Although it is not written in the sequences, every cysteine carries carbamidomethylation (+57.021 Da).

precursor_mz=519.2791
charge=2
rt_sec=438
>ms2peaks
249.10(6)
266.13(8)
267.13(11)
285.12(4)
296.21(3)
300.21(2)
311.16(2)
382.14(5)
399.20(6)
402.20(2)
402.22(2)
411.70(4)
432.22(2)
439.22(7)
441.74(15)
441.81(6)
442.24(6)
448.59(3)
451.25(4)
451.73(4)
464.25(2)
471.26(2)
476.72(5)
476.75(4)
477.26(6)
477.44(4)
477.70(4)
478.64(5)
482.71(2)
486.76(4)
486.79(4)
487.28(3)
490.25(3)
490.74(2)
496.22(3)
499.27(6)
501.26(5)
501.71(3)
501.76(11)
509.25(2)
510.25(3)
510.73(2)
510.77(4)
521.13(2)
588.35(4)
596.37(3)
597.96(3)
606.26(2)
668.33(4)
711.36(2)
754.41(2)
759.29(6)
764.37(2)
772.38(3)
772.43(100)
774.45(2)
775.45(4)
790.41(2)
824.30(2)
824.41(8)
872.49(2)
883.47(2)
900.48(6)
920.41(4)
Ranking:
1. HQPSSNIVR (0.98)
Modified residues: none | Chemical formula: C43H72N16O14 | Calculated mass: 1036.5414 Da | Error: +2.2 ppm | Explained intensity: 41% | Bond coverage: 5 of 8 | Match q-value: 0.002 | Organism: Bos taurus | Termini: one end was not made by the enzyme | Residues whose order the peaks leave open: P3-S4, S5-I7
Peaks accounted for: int(SSNI) (402.20); b8 2+ (432.22); y8-H2O 2+ (441.74); y8-NH3 2+ (442.24); precursor-NH3 2+ (510.77); y5 (588.35); y7-H2O (754.41); b7 (764.37); y7 (772.43); y8-NH3 (883.47); y8 (900.48)

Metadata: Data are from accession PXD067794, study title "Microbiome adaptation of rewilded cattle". The sample analysed here came from Bos taurus. The sample: material: feces; setting: rewilded free-ranging herd, forest and coastal foraging; extract: microbial cell protein, in-gel tryptic digest. The protease here was trypsin. Acquisition was done on timsTOF Pro.